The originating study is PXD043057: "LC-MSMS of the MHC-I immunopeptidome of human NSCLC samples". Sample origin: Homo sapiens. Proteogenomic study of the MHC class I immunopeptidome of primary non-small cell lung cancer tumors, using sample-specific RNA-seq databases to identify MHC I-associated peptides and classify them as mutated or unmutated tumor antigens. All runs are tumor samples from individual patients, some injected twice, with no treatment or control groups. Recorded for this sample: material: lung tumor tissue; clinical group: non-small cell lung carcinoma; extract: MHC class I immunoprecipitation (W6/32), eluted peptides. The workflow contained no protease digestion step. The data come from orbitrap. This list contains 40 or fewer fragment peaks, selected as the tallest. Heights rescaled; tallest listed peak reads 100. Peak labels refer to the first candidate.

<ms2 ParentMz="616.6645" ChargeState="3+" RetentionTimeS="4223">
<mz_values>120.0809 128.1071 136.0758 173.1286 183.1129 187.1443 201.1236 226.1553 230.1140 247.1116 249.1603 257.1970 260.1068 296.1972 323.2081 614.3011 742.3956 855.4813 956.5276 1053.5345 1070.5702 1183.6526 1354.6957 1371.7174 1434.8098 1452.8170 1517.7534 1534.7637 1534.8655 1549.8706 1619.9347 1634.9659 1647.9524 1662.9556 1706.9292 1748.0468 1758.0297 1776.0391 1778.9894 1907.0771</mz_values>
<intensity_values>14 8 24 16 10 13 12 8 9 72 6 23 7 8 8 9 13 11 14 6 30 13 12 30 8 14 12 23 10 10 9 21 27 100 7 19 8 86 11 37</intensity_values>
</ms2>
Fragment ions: y2 at 230.1140, y5 at 614.3011, y6 at 742.3956, y7 at 855.4813, y8 at 956.5276, y9 at 1070.5702, y10 at 1183.6526, y12 at 1371.7174, b2 at 201.1236, y9-NH3 at 1053.5345, y12-NH3 at 1354.6957, y13-NH3 at 1517.7534, b2-H2O at 183.1129, b3-H2O at 296.1972, a2 at 173.1286, immonium Y at 136.0758
Candidate peptides:
1. VTLYGMLNTLKNRNPN | 99%
Matched intensity: 30% | Bond coverage: 9 of 15 | Protein: Chitinase-3-like protein 1 (CHI3L1, P36222) | Protein positions: 74-89